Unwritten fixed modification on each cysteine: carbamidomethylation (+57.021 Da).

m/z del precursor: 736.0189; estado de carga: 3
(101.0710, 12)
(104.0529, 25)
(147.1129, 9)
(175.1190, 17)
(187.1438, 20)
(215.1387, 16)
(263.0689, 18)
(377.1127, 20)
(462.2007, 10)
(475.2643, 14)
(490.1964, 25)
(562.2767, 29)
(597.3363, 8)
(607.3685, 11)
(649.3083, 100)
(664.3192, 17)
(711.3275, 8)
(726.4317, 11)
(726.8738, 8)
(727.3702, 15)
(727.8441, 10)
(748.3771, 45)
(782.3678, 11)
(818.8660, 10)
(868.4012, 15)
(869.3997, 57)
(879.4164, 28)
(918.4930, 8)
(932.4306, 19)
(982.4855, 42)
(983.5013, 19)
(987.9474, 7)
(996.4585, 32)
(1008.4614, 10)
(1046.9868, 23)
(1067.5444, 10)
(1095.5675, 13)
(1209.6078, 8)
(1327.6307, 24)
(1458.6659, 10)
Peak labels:
175.1190: y1 +R
562.2767: y5
649.3083: y6 +S
748.3771: y7 +V
879.4164: y8 +M
1008.4614: y9 +E
818.8660: y14^2+
868.4012: y15^2+ +V
932.4306: y16^2+ +Q
996.4585: y17^2+ +Q
1046.9868: y18^2+ +T
215.1387: b2 +IT
726.4317: b6
1067.5444: b9 +PED
1327.6307: b11 +ME
664.3192: b11^2+
1458.6659: b12 +M
987.9474: y17-NH3^2+
187.1438: a2
101.0710: immonium Q
104.0529: immonium M
Proposed peptide: ITQQVRPEDMEMVSGCVAR (confidence 99%)
Modifications: only the fixed ones | Elemental formula: C89H152N28O31S3 | Calculated mass: 2205.0340 Da | Error: +0.4 ppm | Intensity explained: 60% | Bonds covered: 13 of 18 | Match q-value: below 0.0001 | Neutral mass: 2205.035 Da | Order not shown by the fragments: P7-D9, G15-A18
Probably co-isolated: M[Oxidation]DNLLSANYTDAK/2 at m/z 736.34, with y1 147.1129, b2 263.0689, b3 377.1127, b4 490.1964, y6 711.3275, y7 782.3678, y8 869.3997, y9 982.4855, y10 1095.5675, y11 1209.6078

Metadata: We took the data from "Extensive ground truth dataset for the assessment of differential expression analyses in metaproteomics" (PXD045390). Enzyme used for proteolysis: trypsin. MS/MS on Orbitrap Exploris 480, fragmentation by HCD.